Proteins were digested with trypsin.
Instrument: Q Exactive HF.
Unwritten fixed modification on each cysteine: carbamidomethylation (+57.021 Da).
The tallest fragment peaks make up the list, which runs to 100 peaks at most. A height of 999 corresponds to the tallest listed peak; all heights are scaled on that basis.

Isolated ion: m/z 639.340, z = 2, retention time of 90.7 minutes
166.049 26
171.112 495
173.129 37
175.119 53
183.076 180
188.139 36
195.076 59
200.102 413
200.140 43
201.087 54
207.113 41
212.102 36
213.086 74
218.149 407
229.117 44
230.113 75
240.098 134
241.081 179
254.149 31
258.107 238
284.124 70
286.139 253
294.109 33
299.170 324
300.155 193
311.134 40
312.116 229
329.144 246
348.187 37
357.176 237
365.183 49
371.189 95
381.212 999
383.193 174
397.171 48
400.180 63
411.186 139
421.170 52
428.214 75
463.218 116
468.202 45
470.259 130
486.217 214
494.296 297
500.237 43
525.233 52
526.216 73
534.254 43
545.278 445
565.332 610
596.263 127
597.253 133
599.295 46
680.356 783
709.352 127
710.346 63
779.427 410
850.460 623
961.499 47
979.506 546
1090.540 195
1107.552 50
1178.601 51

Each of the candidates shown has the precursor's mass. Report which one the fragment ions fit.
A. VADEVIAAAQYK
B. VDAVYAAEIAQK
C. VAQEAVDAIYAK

Select C (VAQEAVDAIYAK).

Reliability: confident
Peak annotations: y2 (218.15), y3 (381.21), y4 (494.30), y5 (565.33), y6 (680.36), y7 (779.43), y8 (850.46), y9 (979.51), y11 (1178.60), b2 (171.11), b3 (299.17), b4 (428.21), y2-H2O (200.14), y9-H2O (961.50), y10-NH3 (1090.54), y10-H2O^2+ (545.28), b4-NH3 (411.19), EA-H2O internal (183.08), AQ internal (200.10), EA internal (201.09), QE-CO internal (230.11), QE-H2O internal (240.10), QE internal (258.11), AVD internal (286.14), EAV internal (300.16), AQE-H2O internal (311.13), AQE internal (329.14), AVDA internal (357.18), AQEA internal (400.18), DAIY internal (463.22)